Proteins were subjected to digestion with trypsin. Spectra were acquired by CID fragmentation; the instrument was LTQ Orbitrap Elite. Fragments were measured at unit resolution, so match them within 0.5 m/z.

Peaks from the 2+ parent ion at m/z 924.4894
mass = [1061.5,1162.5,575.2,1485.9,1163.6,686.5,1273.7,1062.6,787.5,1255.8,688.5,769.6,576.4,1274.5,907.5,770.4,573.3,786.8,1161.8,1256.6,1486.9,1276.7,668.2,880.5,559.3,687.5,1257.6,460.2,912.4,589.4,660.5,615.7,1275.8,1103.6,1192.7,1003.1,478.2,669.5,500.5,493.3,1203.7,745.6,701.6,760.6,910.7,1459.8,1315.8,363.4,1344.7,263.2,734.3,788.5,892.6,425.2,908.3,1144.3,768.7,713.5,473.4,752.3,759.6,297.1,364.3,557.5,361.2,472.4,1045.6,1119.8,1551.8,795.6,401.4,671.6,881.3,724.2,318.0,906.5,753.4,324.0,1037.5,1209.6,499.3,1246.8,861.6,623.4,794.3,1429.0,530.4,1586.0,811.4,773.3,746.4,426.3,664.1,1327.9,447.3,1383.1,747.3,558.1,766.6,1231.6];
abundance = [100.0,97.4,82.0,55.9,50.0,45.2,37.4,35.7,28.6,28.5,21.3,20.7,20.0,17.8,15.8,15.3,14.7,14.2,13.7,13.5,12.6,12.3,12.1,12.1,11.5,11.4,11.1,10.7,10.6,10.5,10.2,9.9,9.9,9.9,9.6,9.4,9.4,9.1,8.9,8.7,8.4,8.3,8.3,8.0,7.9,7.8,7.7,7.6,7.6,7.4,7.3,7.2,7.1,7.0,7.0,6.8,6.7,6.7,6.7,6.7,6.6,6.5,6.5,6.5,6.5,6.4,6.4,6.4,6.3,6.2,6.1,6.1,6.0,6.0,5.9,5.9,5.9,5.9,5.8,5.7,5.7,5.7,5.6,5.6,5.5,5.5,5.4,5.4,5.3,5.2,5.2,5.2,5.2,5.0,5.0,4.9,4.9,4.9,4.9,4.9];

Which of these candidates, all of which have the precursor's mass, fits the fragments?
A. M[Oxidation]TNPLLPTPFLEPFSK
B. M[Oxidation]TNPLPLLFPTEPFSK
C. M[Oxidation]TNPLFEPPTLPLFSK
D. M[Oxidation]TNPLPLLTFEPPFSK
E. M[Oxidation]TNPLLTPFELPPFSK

E

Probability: 99%
Peak labels: 1061.5 is y9, 1162.5 is y10, 575.2 is y5, 1485.9 is y13, 1163.6 is y10 iso1, 686.5 is b6, 1273.7 is b11, 1062.6 is y9 iso1, 787.5 is b7, 1255.8 is b11-H2O, 688.5 is y6, 769.6 is b7-H2O, 576.4 is y5 iso1, 573.3 is b5, 1256.6 is b11-H2O iso1, 1486.9 is y13 iso1, 668.2 is b6-H2O, 687.5 is b6 iso1, 460.2 is b4, 1275.8 is y11, 478.2 is y4, 788.5 is b7 iso1